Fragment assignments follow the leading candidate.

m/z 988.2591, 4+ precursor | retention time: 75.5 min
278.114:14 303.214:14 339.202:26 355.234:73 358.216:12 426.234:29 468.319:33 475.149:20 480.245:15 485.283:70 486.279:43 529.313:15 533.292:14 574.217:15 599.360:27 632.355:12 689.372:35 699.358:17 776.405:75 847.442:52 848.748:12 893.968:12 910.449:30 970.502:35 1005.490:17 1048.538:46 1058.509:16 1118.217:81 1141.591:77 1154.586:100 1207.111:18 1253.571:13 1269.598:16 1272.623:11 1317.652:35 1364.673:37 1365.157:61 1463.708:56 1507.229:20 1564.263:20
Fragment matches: 303.214 y2; 529.313 y4; 1141.591 y22²⁺; 1207.111 y23²⁺; 1272.623 y24²⁺; 848.748 y24³⁺; 1364.673 y26²⁺; 1463.708 y28²⁺; 1507.229 y29²⁺; 355.234 b3; 468.319 b4; 599.360 b5; 1317.652 b25²⁺; 339.202 internal PQL; 426.234 internal PQLS; 486.279 internal LQLM
Proposed peptide: ILQLMPQLSPTPSMMPSPNSHAAGFKGFGLEGVPEKR
Probability: 0.90
Mods: none; Elemental formula: C176H281N47O50S3; Monoisotopic mass: 3949.0053 Da; Mass error: +0.5 ppm; Explained intensity: 40%; Cleavages seen: 12 of 36; Measured neutral mass: 3949.007 Da; Residues whose order the peaks leave open: I1-Q3, P6-L8, P10-T11, P12-S13, P16-F25, K26-V33, P34-E35, K36-R37

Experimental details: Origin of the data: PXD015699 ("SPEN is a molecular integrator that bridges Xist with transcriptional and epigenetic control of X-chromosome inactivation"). Biological source: Mus musculus. Recorded for this sample: material: nuclear extract; extract: GFP-trap immunoprecipitate. Peptides were produced with trypsin as the protease. Recorded with HCD fragmentation (instrument: Q Exactive HF-X).